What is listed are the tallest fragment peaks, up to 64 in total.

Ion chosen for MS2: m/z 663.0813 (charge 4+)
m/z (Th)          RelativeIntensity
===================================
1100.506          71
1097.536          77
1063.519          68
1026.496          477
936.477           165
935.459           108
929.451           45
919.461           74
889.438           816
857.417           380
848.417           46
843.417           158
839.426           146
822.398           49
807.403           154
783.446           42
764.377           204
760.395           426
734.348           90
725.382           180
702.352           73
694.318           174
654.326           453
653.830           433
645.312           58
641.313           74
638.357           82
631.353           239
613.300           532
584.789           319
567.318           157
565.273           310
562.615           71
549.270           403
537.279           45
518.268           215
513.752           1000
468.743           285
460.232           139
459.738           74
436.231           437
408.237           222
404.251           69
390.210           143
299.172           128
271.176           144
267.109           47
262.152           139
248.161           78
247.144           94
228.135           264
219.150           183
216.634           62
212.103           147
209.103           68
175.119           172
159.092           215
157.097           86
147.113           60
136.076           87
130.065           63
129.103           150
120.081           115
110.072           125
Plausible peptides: {"FVEDTKKGVHAEEGWPNSAYGVTK": "90%"}
Molecular formula: C119H177N31O38
Calculated monoisotopic mass: 2648.2871 Da
Precursor error: +3.4 ppm
Intensity explained: 26%
Bonds covered: 10 of 23
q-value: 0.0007
What each peak is: 147.113 = y1; 248.161 = y2; 404.251 = y4; 567.318 = y5; 638.357 = y6; 725.382 = y7; 839.426 = y8; 936.477 = y9; 468.743 = y9++; 247.144 = b2; 764.377 = b14++; 857.417 = b15++; 129.103 = y1-H2O; 822.398 = y8-NH3; 919.461 = y9-NH3; 459.738 = y9-H2O++; 460.232 = y9-NH3++; 702.352 = b6-H2O; 848.417 = b15-H2O++; 219.150 = a2; 110.072 = immonium H; 120.081 = immonium F; 136.076 = immonium Y; 159.092 = immonium W

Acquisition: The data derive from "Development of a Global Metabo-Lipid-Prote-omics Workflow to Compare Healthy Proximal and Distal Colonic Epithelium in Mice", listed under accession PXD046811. Species sampled: Mus musculus. Sample details: genotype: wild type; health: healthy. The protease used was trypsin. The peptide ions were fragmented by HCD; the mass spectrometer was Q Exactive HF-X.